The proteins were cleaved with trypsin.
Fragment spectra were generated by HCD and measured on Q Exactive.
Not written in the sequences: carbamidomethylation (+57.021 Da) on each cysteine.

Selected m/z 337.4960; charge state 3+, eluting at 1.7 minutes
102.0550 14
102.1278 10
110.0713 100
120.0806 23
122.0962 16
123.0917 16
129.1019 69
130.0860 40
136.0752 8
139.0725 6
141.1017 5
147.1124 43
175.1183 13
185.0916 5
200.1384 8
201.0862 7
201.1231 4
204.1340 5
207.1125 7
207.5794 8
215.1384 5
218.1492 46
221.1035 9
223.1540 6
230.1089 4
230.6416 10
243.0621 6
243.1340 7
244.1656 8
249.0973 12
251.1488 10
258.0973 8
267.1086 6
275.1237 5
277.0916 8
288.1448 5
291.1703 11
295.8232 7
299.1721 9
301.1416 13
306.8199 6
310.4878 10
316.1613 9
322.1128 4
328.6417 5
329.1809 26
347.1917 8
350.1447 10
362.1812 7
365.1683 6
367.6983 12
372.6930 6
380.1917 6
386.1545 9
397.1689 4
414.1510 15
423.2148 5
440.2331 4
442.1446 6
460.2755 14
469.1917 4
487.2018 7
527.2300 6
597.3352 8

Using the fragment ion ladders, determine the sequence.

Precursor record: m/z 337.4960 | charge 3+ | neutral mass 1009.466 Da.

y-ion series, C-terminus onward, starting at 19.018 (water plus a proton):
y1 147.1124: +128.0946 = K
y2 218.1492: +71.0368 = A
y3 347.1917: +129.0425 = E
y4 460.2755: +113.0838 = L/I
y5 597.3352: +137.0597 = H
Last y -> MH+ (whole peptide): 413.14 = a stretch of undetermined residues

Putting the steps together: <413.14>HLEAK. This is not a full sequence. Leu and Ile weigh the same, so both are written L.

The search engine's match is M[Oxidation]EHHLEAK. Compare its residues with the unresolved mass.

413.14: M[Oxidation]EH, 413.137 by calculation
The whole peptide comes to 1009.465 Da, against 1009.466 measured.

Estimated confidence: confident, 99%
Fragment assignments:
- imm(E), 102.0550
- imm(H), 110.0713
- y1-H2O+, 129.1019
- y1-NH3+, 130.0860
- y1+, 147.1124
- y2-H2O+, 200.1384
- EA internal, 201.0862
- y2-NH3+, 201.1231
- LE-CO internal, 215.1384
- y2+, 218.1492
- HL-CO internal, 223.1540
- y4++, 230.6416
- LE internal, 243.1340
- EH-H2O internal, 249.0973
- HL internal, 251.1488
- EH internal, 267.1086
- HH internal, 275.1237
- y5++, 299.1721
- precursor-CH4SO+++, 316.1613
- y3-H2O+, 329.1809
- y3+, 347.1917
- b3-CH4SO+, 350.1447
- HLE-H2O internal, 362.1812
- y6++, 367.6983
- HLE internal, 380.1917
- a3+, 386.1545
- b6++, 397.1689
- y7-H2O++, 423.2148
- y4+, 460.2755
- b4-CH4SO+, 487.2018
- y5+, 597.3352